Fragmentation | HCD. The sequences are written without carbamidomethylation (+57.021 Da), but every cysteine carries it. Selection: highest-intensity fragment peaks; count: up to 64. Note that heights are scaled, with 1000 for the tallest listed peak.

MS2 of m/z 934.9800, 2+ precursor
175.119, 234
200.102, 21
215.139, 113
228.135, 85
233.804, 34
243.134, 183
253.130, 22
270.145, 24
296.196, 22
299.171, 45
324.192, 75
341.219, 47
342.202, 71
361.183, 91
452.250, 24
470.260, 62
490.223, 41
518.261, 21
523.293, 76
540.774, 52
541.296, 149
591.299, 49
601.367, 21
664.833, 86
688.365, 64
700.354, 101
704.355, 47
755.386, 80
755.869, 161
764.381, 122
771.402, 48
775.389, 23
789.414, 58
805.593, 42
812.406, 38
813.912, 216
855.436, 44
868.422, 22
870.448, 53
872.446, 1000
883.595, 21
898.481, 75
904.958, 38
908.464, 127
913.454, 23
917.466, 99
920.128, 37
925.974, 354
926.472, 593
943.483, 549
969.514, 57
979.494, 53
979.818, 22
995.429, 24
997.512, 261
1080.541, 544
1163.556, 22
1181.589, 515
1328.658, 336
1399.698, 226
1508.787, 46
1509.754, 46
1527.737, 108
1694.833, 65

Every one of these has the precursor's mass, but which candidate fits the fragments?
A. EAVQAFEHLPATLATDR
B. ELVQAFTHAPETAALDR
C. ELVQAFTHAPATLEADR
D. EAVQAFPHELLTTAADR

Which one? C, ELVQAFTHAPATLEADR.

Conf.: near certain
Ion assignments:
y1 175.119
int(QA) 200.102
a2 215.139
int(VQ) 228.135
b2 243.134
int(PAT) 270.145
int(VQA) 299.171
b3-H2O 324.192
int(LVQ) 341.219
b3 342.202
y3 361.183
b4-H2O 452.250
b4 470.260
y4 490.223
y10++ 540.774
b5 541.296
y11++ 591.299
y12++ 664.833
b6 688.365
y13++ 700.354
y6 704.355
y14-NH3++ 755.869
y14++ 764.381
b7-H2O 771.402
y7 775.389
b7 789.414
y15++ 813.912
y16++ 870.448
y8 872.446
a8 898.481
b8-H2O 908.464
parent-H2O++ 925.974
b8 926.472
y9 943.483
a9 969.514
b9-H2O 979.494
b9 997.512
y10 1080.541
y11 1181.589
y12 1328.658
y13 1399.698
b14 1508.787
y14-H2O 1509.754
y14 1527.737
b16 1694.833